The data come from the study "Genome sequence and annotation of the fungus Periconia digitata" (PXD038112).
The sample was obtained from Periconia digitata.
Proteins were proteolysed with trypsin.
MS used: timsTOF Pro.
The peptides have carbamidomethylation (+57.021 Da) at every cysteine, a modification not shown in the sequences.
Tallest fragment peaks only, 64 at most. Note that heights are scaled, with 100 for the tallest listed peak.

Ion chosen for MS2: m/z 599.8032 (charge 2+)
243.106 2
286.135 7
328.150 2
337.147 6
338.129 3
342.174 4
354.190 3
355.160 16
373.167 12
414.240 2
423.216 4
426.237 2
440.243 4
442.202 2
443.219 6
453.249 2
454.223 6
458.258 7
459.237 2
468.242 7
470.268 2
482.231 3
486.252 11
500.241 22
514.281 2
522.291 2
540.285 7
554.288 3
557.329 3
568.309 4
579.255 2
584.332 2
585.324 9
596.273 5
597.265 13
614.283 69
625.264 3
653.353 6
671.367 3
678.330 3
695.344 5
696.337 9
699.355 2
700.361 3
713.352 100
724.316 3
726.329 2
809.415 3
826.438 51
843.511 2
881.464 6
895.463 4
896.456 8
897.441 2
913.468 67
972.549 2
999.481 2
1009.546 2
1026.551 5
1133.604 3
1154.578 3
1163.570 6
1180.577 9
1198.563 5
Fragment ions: 243.106 -> y2, 286.135 -> b3, 342.174 -> y3, 355.160 -> b4-H2O, 373.167 -> b4, 443.219 -> y4, 458.258 -> a5, 468.242 -> b5-H2O, 482.231 -> y5-H2O, 486.252 -> b5, 500.241 -> y5, 585.324 -> b6, 596.273 -> y6-H2O, 597.265 -> y6-NH3, 614.283 -> y6, 671.367 -> a7, 695.344 -> y7-H2O, 696.337 -> y7-NH3, 699.355 -> b7, 713.352 -> y7, 809.415 -> y8-NH3, 826.438 -> y8, 895.463 -> y9-H2O, 896.456 -> y9-NH3, 913.468 -> y9, 1026.551 -> y10
Putative peptide: GDLSLVNGTVSH
Confidence: 99%
Modifications: none
Calculated monoisotopic mass: 1197.5990 Da
Precursor mass error: -5.9 ppm
Intensity explained: 78%
Backbone bonds with an ion: 9 of 11
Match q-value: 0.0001
Protein: Inorganic pyrophosphatase (PDIGIT_LOCUS2079, A0A9W4U635)
Protein positions: 328-339
Taxon: Periconia digitata
Neutral mass: 1197.592 Da
Cleavage: one end was not made by the enzyme
Order not shown by the fragments: G1-D2, S11-H12